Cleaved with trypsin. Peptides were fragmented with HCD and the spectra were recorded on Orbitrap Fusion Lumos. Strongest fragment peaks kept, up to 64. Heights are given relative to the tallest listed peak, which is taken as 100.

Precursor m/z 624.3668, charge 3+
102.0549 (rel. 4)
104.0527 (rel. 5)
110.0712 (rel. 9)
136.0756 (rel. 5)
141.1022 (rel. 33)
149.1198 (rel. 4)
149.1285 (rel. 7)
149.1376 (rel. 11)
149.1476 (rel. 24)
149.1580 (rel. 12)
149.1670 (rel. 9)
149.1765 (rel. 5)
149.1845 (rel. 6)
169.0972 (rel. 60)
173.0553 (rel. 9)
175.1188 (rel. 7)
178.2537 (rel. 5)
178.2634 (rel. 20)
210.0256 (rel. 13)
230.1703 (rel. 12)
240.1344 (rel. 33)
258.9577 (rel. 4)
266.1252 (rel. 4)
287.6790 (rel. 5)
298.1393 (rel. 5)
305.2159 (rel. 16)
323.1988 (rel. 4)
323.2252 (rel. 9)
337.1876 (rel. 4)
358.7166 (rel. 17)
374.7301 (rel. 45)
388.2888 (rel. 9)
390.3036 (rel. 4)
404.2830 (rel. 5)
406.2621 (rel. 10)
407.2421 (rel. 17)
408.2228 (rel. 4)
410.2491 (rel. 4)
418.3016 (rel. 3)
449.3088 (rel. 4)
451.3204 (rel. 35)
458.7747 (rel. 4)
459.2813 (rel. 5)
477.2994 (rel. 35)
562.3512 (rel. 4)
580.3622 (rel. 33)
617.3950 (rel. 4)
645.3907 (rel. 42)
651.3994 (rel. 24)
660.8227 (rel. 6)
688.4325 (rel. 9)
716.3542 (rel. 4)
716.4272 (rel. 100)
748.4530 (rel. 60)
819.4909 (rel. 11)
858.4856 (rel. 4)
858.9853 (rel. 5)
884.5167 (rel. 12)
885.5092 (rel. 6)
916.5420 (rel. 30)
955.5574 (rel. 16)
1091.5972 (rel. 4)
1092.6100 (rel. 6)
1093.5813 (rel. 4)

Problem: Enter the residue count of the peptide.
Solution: 14 residues in total.

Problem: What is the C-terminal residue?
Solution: Lysine (K)

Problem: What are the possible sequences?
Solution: (tmtpro)-TAPAAPAAPAPAEK(tmtpro) - very strong, 99%

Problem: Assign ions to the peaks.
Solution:
m/z 716.4272: b5
m/z 748.4530: y4
m/z 169.0972: int AP
m/z 374.7301: y4²⁺
m/z 645.3907: b4
m/z 451.3204: y1
m/z 477.2994: b2
m/z 580.3622: y2
m/z 240.1344: int APA
m/z 141.1022: int AP-CO
m/z 916.5420: y6
m/z 651.3994: y3
m/z 305.2159: tag ion
m/z 955.5574: b8
m/z 884.5167: b7
m/z 819.4909: y5
m/z 406.2621: b1
m/z 688.4325: a5
m/z 298.1393: int PAE
m/z 617.3950: a4
m/z 408.2228: int PAAPA
m/z 562.3512: y2-H2O
m/z 449.3088: a2
m/z 337.1876: int PAAP
m/z 102.0549: Imm-E
m/z 458.7747: y6²⁺
m/z 410.2491: y5²⁺

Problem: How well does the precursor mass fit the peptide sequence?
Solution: With a calculated m/z of 624.3676, the error comes to -1.3 ppm.

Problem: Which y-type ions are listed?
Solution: y1, y2, y3, y4, y5 and y6.

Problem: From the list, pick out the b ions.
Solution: b1, b2, b4, b5, b7 and b8.